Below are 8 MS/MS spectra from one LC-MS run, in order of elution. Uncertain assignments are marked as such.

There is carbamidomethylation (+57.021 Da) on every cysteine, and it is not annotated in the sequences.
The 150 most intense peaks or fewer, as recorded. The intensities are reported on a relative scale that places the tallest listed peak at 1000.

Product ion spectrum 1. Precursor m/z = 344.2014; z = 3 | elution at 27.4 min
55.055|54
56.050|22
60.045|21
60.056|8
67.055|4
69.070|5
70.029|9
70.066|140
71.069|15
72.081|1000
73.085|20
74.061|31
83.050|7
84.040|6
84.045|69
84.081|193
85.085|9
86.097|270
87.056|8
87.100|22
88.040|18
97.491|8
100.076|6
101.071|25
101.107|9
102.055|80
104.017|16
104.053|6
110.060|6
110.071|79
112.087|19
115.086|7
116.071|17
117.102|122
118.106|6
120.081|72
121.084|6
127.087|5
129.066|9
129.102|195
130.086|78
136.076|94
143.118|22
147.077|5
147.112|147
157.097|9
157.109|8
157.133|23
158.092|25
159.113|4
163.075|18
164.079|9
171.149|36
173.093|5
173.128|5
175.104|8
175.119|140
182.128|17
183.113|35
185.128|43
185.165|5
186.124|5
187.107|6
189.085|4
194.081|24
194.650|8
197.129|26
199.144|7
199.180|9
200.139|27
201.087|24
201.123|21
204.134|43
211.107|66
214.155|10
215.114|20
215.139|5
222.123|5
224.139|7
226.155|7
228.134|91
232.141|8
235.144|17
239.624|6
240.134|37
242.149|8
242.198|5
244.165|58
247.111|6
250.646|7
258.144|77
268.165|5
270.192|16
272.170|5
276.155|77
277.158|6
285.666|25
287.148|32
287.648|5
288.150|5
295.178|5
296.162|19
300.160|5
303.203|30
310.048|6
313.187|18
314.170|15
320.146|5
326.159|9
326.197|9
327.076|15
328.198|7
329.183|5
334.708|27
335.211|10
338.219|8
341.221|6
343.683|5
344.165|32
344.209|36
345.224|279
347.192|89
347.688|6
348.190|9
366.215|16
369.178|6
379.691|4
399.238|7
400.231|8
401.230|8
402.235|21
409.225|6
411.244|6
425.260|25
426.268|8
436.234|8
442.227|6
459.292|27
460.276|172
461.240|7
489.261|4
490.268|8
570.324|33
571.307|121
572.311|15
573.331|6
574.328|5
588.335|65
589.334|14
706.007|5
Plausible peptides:
#1 KEKPSKGEK - 0.30
Labelled peaks: 147.112 (y1), 74.061 (y1++), 276.155 (y2), 258.144 (b2), 242.149 (b4++), 570.324 (b5), 285.666 (b5++), 129.102 (y1-H2O), 130.086 (y1-NH3), 240.134 (b2-H2O), 101.107 (a1), 60.045 (imm. S), 70.066 (imm. P), 84.045 (imm. E-H2O), 84.081 (imm. K-NH3), 102.055 (imm. E), 71.069 (imm. P isotope), 85.085 (imm. K-NH3 isotope), 277.158 (y2 isotope)

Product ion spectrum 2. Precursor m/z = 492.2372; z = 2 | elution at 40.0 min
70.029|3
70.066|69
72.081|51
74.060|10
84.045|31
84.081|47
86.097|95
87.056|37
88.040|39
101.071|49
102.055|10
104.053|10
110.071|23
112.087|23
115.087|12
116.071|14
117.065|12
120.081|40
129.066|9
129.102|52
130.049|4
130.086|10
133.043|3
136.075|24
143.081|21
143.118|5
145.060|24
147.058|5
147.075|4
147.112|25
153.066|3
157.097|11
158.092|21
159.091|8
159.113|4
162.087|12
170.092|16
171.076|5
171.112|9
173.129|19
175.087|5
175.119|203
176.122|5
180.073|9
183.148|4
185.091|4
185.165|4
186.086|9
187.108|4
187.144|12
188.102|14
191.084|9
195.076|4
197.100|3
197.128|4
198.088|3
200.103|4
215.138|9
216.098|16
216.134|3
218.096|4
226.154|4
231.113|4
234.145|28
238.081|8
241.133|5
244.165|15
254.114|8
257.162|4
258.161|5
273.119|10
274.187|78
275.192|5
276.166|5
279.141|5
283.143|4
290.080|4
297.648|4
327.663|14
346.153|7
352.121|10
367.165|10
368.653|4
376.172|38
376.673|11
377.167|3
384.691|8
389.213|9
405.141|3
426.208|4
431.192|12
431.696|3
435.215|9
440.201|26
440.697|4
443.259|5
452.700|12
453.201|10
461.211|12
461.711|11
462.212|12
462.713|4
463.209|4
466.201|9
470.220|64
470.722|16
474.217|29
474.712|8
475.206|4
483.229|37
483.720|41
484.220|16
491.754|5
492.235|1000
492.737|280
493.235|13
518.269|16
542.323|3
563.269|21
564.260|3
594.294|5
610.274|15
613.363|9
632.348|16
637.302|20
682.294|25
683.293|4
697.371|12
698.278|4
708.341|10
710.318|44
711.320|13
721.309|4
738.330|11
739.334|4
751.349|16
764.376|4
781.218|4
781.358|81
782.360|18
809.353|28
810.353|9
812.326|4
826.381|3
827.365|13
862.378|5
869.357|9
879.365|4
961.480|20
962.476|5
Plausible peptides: unidentified

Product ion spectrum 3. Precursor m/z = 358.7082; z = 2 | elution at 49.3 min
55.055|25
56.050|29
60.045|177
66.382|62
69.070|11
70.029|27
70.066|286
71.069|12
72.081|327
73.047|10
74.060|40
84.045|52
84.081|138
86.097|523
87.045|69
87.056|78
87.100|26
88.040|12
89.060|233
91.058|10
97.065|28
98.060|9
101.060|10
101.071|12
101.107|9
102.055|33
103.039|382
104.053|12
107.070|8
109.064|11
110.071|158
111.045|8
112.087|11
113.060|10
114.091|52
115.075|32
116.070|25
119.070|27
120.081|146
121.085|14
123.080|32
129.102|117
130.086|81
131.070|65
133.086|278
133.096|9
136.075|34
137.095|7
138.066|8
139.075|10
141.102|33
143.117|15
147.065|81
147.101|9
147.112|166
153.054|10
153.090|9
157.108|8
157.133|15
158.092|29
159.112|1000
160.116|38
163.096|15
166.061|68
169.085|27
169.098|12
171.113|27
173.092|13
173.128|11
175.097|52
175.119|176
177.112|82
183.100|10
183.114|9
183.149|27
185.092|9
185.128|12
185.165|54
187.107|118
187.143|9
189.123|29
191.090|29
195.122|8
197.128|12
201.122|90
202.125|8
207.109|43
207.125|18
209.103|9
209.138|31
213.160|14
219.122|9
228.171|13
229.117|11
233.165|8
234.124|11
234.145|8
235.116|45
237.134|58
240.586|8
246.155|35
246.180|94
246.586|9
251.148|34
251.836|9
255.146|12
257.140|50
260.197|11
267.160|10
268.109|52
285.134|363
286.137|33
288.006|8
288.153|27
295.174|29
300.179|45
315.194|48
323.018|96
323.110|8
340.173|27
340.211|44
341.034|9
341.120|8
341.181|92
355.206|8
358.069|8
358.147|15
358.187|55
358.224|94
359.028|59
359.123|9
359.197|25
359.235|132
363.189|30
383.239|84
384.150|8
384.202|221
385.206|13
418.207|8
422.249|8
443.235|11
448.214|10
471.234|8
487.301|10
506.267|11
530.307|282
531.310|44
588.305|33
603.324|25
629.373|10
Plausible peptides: none found

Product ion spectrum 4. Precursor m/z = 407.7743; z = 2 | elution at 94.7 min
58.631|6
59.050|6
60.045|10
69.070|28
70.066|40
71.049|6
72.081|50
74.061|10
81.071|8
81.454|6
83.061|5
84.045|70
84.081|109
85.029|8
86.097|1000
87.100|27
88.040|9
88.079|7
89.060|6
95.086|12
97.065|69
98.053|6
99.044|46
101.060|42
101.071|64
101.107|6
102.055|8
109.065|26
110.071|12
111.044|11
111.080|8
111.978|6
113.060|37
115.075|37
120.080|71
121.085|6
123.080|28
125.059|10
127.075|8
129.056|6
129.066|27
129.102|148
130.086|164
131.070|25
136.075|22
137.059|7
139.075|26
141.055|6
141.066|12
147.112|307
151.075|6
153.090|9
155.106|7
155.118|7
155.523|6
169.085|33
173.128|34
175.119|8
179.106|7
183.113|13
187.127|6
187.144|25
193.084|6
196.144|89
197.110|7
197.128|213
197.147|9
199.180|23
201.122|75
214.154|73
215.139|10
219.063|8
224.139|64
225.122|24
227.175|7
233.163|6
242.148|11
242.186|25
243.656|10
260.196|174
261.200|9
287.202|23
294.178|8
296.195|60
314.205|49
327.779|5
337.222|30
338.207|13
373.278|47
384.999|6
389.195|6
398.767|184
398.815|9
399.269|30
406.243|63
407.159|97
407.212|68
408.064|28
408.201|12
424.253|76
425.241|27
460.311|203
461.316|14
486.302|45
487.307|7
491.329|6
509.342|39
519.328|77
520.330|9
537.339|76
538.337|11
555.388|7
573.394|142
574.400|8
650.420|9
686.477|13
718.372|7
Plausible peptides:
#1 QLLSIIK - 0.95
Intensity explained: 67%; Residues whose order the peaks leave open: none
Labelled peaks: 147.112 (y1), 260.196 (y2), 373.278 (y3), 460.311 (y4), 573.394 (y5), 287.202 (y5++), 686.477 (y6), 242.148 (b2), 129.102 (y1-H2O), 130.086 (y1-NH3), 242.186 (y2-H2O), 555.388 (y5-H2O), 224.139 (b2-H2O), 225.122 (b2-NH3), 337.222 (b3-H2O), 338.207 (b3-NH3), 424.253 (b4-H2O), 425.241 (b4-NH3), 537.339 (b5-H2O), 650.420 (b6-H2O), 101.071 (a1), 214.154 (a2), 398.767 (parent-H2O++), 173.128 (internal LS-CO), 183.113 (internal LS-H2O), 199.180 (internal LL-CO), 201.122 (internal LS), 227.175 (internal LL), 296.195 (internal LLS-H2O), 314.205 (internal LLS), 60.045 (imm. S), 84.045 (imm. Q-NH3), 84.081 (imm. K-NH3), 86.097 (imm. L/I), 101.107 (imm. K), 87.100 (imm. L/I isotope), 261.200 (y2 isotope), 399.269 (parent-H2O++ isotope), 461.316 (y4 isotope), 538.337 (b5-H2O isotope), 574.400 (y5 isotope)

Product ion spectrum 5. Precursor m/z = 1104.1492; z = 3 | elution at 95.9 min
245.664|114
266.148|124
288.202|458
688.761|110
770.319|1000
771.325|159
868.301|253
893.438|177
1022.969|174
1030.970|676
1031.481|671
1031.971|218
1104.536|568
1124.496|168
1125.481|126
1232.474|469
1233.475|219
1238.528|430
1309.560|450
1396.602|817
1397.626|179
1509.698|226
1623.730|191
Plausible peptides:
#1 NCSVELTPDYSMESHQRDHENYVACLR - 0.30
Labelled peaks: 288.202 (y2), 1022.969 (y16++), 1396.602 (b23++), 1509.698 (y25-H2O++)

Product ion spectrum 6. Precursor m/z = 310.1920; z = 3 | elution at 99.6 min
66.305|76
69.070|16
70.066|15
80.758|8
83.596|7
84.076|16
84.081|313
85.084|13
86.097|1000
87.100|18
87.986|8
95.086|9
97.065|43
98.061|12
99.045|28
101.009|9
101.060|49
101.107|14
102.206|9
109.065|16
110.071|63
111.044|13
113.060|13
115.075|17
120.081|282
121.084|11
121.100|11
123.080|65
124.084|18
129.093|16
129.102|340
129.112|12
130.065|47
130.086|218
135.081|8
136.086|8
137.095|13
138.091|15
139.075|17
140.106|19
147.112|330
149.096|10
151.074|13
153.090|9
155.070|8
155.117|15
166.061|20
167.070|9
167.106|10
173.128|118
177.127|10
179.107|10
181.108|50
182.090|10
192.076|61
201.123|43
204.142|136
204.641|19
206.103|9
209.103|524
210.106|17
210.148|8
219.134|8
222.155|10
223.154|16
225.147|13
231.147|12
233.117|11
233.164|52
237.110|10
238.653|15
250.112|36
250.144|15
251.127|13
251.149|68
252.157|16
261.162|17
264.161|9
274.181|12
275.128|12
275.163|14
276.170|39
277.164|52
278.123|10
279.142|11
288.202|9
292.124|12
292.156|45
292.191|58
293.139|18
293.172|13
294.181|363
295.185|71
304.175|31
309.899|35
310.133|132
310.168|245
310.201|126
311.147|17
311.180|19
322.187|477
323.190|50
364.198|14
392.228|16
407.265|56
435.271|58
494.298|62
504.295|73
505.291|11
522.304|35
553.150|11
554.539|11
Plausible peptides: no confident match

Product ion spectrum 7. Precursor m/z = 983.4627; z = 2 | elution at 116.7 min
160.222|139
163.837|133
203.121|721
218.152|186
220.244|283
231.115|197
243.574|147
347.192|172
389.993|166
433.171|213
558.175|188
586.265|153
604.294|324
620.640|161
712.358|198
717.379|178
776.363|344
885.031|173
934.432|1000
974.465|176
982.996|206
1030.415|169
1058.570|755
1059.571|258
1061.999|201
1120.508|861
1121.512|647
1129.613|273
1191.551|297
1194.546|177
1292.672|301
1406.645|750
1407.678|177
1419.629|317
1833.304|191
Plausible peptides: unassigned

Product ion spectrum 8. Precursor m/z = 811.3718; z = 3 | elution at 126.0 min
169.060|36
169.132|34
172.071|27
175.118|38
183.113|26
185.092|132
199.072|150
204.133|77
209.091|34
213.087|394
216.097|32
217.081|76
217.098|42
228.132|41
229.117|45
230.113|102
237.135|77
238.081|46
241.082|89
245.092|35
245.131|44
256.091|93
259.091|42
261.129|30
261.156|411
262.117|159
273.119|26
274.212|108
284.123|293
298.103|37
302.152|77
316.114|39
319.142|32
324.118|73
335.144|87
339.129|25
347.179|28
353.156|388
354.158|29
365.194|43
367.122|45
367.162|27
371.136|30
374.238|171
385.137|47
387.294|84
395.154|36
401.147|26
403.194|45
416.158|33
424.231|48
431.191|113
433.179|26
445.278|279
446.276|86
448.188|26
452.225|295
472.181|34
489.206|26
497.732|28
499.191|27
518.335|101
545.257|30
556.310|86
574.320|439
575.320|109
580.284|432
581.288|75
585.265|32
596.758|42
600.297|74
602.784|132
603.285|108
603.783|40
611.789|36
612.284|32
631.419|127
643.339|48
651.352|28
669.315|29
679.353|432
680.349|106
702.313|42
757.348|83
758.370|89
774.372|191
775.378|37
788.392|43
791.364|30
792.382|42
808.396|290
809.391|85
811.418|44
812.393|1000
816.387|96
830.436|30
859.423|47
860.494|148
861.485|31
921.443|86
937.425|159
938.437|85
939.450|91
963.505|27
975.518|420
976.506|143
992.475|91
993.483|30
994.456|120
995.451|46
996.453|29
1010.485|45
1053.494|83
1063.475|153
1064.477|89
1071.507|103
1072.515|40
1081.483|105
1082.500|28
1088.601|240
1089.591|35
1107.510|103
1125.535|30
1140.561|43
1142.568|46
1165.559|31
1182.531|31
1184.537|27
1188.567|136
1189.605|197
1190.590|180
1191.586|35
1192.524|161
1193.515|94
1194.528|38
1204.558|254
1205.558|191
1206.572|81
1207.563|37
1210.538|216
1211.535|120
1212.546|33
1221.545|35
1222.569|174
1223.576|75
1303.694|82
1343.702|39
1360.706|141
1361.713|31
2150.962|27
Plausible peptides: unidentified

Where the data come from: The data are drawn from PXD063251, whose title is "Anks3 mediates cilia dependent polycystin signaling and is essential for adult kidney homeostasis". Biological source: Mus musculus. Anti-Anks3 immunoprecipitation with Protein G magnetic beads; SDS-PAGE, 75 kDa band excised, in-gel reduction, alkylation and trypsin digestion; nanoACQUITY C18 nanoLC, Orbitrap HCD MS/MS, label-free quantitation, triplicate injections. Sample conditions: strain: Pkd1 flox/flox; Pax8rtTA; TetOCre; material: primary kidney cell culture; extract: anti-Anks3 immunoprecipitate, 75 kDa gel band. Digested with trypsin. Mass spectrometer used: Q Exactive Plus.